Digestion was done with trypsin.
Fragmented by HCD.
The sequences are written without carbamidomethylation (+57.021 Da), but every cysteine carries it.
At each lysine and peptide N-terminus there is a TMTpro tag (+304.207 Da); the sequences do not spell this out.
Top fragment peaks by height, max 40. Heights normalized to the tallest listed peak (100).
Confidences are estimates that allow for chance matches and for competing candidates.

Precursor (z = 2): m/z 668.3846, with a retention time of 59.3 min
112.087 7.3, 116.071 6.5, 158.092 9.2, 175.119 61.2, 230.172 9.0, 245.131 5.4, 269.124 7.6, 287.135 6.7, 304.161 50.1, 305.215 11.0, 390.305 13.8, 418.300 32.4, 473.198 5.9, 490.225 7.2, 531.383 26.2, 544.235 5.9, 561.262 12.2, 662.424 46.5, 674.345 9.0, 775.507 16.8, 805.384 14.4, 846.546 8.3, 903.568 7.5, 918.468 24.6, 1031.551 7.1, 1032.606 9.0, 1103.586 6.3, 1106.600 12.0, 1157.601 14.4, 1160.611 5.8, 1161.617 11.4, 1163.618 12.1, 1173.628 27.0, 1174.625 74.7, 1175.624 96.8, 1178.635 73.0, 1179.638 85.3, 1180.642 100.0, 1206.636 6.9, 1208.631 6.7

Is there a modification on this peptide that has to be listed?
No modification to report.

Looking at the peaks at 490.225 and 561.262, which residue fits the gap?
The two peaks differ by 71.037; this matches alanine (A), residue mass 71.037.

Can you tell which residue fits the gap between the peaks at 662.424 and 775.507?
A residue mass of 113.084, that of leucine or isoleucine (L/I), matches the observed gap of 113.083.

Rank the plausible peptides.
LLMIAGEER
Estimated confidence: 99%

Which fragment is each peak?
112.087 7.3 R-NH3 immonium, 116.071 6.5 unassigned, 158.092 9.2 y(1)-NH3, 175.119 61.2 y(1), 230.172 9.0 unassigned, 245.131 5.4 unassigned, 269.124 7.6 unassigned, 287.135 6.7 y(2)-NH3, 304.161 50.1 y(2), 305.215 11.0 whole tag, 390.305 13.8 a(1), 418.300 32.4 b(1), 473.198 5.9 y(4)-NH3, 490.225 7.2 y(4), 531.383 26.2 b(2), 544.235 5.9 y(5)-NH3, 561.262 12.2 y(5), 662.424 46.5 b(3), 674.345 9.0 y(6), 775.507 16.8 b(4), 805.384 14.4 y(7), 846.546 8.3 b(5), 903.568 7.5 b(6), 918.468 24.6 y(8), 1031.551 7.1 unassigned, 1032.606 9.0 b(7), 1103.586 6.3 unassigned, 1106.600 12.0 unassigned, 1157.601 14.4 unassigned, 1160.611 5.8 unassigned, 1161.617 11.4 unassigned, 1163.618 12.1 unassigned, 1173.628 27.0 unassigned, 1174.625 74.7 unassigned, 1175.624 96.8 unassigned, 1178.635 73.0 unassigned, 1179.638 85.3 unassigned, 1180.642 100.0 unassigned, 1206.636 6.9 unassigned, 1208.631 6.7 unassigned

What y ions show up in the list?
y1, y2, y4, y5, y6, y7 and y8.

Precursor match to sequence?
Taking 668.3849 as the calculated m/z, the error equals -0.5 ppm.

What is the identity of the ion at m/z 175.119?
At m/z 175.119: y(1), corresponding to the last residue (R), charge 1+.